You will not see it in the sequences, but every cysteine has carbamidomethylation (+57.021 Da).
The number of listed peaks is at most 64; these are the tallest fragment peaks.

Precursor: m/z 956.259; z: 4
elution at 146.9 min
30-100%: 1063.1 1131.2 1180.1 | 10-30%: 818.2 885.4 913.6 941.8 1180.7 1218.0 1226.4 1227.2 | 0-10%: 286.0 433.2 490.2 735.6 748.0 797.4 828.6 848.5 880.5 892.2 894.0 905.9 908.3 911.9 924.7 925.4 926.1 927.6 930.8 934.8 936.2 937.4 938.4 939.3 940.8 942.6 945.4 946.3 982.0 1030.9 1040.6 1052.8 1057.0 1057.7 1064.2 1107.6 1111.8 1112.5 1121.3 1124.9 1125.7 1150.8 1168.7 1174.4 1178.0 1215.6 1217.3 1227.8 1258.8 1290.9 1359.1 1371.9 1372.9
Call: (+43.01)-ELFGFPLIARAIPLHDENGRVIGGVGLGTSLEESSK 35%
Neutral mass: 3821.007 Da
What each peak is: 286.0 = b2; 490.2 = b4; 818.2 = y24^3; 880.5 = y8; 937.4 = y9; 938.4 = y9 13C; 1052.8 = y21^2; 1063.1 = y31^3; 1107.6 = y11; 1111.8 = y32^3; 1121.3 = y22^2; 1180.1 = y34^3; 1226.4 = y24^2; 1258.8 = b11; 1371.9 = b12; 1372.9 = b12 13C

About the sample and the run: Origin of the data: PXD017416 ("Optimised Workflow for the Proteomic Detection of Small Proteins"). Taxon: Bacillus subtilis subsp. subtilis str. 168. Recorded for this sample: strain: 168 trp+; material: cells; extract: Lys-C digest; method: LTQ Orbitrap Elite, CID. Precursors were fragmented using CID. Expect fragment mass errors of up to 0.5 m/z.